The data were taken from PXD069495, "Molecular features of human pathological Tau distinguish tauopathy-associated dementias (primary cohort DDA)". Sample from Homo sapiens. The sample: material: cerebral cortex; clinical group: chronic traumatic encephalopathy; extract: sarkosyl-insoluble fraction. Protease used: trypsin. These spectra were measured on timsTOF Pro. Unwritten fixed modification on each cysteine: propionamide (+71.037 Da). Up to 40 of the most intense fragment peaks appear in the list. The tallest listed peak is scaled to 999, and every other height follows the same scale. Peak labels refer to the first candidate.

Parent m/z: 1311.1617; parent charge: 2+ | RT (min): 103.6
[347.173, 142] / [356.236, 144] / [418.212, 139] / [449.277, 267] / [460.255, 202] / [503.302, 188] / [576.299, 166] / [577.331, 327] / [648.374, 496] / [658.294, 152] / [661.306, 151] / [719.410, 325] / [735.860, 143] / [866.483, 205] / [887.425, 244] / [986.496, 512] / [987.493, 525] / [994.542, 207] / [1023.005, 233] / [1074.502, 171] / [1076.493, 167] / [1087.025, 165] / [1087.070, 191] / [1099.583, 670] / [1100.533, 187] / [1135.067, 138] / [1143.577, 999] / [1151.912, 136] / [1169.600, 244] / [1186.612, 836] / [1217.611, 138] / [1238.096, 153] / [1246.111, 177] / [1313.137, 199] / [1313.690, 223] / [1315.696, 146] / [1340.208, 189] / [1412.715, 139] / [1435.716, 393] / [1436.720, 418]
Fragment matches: 449.277: y4 | 577.331: y5 +Q | 648.374: y6 +A | 719.410: y7 +A | 866.483: y8 +F | 994.542: y9 +Q | 1435.716: y14 | 887.425: b9 | 986.496: b10 +V | 1099.583: b11 +L | 1186.612: b12 +S | 1412.715: b14 +PE | 347.173: internal-AQF | 418.212: internal-AQFA | 460.255: internal-AQIF | 987.493: b10 isotope | 1436.720: y14 isotope
Best hit: LPSGLGCSTVLSPEGSAQFAAQIFGL - 90%
Mods: only the fixed ones; Chemical formula: C117H185N29O37S; Monoisotopic mass: 2620.3207 Da; Mass error: -4.5 ppm; Share of listed intensity explained: 56%; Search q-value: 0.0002; Protein match: Bifunctional phosphoribosylaminoimidazole carboxylase/phosphoribosylaminoimidazole succinocarboxamide synthetase (PAICS, P22234); Protein's organism: Homo sapiens; Precursor neutral mass: 2620.309 Da; Termini: one end was not made by the enzyme; Residues whose order the peaks leave open: L1-T9, P13-E14, G15-A17, I23-L26